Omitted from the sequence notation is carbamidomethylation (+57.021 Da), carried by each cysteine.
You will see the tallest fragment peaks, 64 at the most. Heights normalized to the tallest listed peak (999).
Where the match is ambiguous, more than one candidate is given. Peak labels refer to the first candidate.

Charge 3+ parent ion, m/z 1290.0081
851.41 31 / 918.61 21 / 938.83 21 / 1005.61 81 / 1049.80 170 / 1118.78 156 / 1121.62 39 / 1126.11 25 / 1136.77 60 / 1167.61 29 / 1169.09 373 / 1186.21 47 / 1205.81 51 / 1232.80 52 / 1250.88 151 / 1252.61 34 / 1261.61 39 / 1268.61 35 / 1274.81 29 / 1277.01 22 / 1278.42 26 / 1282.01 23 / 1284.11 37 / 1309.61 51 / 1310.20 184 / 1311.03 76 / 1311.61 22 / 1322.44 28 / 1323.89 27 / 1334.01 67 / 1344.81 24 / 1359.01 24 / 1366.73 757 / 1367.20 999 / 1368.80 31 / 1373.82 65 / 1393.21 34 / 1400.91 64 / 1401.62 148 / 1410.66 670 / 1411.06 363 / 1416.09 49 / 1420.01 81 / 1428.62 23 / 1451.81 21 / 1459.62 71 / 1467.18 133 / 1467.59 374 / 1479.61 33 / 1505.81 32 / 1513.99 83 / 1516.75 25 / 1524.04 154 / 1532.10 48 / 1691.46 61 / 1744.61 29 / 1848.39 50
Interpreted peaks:
- 1169.09: y21++
- 1366.73: y25++
- 1410.66: y26++
- 1467.18: y27++
- 1049.80: b10+
- 1136.77: b11+
- 1250.88: b12+
- 1532.10: b15+
- 1691.46: b32++
- 918.61: b9-H2O+
- 1118.78: b11-H2O+
- 1232.80: b12-H2O+
- 1400.91: b14-H2O+
- 1513.99: b15-H2O+
Top hit: LPTILTALLISNPAISDEEDNLVVEVAQHLGDNVVR - tentative, 60%; else something unlisted - tentative, 40%
Measured neutral mass: 3867.002 Da

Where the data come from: Sample source (organism): Desulfococcus multivorans DSM 2059. Conditions of this sample: strain: 1be1 (DSM 2059); material: cells; extract: whole-cell lysate, tryptic digest (soluble proteins, shotgun). The protease here was trypsin. Instrument: Bruker Daltonics amaZon series. MS2 resolution: low (0.5 m/z tolerance).